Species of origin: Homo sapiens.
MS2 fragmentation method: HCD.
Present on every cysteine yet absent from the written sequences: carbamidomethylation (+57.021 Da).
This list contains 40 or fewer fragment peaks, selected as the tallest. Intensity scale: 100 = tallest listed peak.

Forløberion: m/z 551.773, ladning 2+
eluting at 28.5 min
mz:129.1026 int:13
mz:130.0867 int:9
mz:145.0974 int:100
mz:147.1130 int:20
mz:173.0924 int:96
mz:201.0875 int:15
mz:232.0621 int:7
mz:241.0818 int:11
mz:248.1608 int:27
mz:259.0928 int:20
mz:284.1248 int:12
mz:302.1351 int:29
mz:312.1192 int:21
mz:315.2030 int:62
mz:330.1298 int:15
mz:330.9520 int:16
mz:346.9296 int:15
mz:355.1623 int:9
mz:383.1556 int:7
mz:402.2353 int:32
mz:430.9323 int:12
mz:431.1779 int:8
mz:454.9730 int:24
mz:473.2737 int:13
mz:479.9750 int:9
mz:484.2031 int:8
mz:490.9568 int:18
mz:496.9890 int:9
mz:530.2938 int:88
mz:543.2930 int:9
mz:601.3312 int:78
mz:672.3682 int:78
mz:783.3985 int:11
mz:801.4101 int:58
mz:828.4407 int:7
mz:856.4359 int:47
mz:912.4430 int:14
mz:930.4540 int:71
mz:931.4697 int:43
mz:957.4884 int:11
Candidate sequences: {"TAEEAAGASPAK": 0.99}
Modified residues: none
Formula: C45H75N13O19
Intensity explained: 77%
Order not fixed by the main ion series: T1-A2, P10-A11
Assigned peaks:
y1+ 147.11
y3+ 315.20
y4+ 402.24
y5+ 473.27
y6+ 530.29
y7+ 601.33
y8+ 672.37
y9+ 801.41
y10+ 930.45
b2+ 173.09
b3+ 302.14
b4+ 431.18
y1-H2O+ 129.10
y1-NH3+ 130.09
y9-H2O+ 783.40
y10-H2O+ 912.44
b3-H2O+ 284.12
b5-H2O+ 484.20
a2+ 145.10
internal AE 201.09
internal EE-H2O 241.08
internal EE 259.09
internal AEE-H2O 312.12
internal AEE 330.13